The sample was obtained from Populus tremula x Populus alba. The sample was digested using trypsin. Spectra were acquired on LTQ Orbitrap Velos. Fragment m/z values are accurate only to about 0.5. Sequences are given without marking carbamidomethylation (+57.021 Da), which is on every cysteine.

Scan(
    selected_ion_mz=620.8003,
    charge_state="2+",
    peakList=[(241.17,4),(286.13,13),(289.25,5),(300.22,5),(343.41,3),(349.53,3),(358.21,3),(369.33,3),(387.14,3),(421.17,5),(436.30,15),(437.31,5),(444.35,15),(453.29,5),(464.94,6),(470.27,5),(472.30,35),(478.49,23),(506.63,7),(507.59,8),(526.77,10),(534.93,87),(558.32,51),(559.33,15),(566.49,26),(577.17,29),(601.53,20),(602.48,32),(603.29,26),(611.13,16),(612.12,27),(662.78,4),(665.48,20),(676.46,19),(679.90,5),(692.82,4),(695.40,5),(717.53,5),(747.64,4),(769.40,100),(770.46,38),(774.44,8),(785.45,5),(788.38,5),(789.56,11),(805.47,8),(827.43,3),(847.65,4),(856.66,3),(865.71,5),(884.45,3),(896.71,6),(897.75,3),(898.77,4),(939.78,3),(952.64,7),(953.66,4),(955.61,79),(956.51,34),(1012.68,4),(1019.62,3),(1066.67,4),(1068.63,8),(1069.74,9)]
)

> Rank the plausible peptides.
TALWFWM(+15.99)NR - 99%

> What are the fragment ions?
b3 286.13, y2 289.25, y3 436.30, y3 isotope 437.31, a4 444.35, b4 472.30, y6++ 478.49, y7++ 534.93, b5-H2O 601.53, precursor-H2O++ 612.12, y5 769.40, y5 isotope 770.46, b6 805.47, b7 952.64, b7 isotope 953.66, y6 955.61, y6 isotope 956.51, b8 1066.67, y7 1068.63

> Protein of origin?
chitinase (A9PH35, Populus trichocarpa), residues 213 to 221 (other genes whose proteins hold it: 1).

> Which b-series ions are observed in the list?
b3, b4, b6, b7 and b8.

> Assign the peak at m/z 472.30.
It is b4 at m/z 472.30: the first 4 residues (TALW), charge 1+.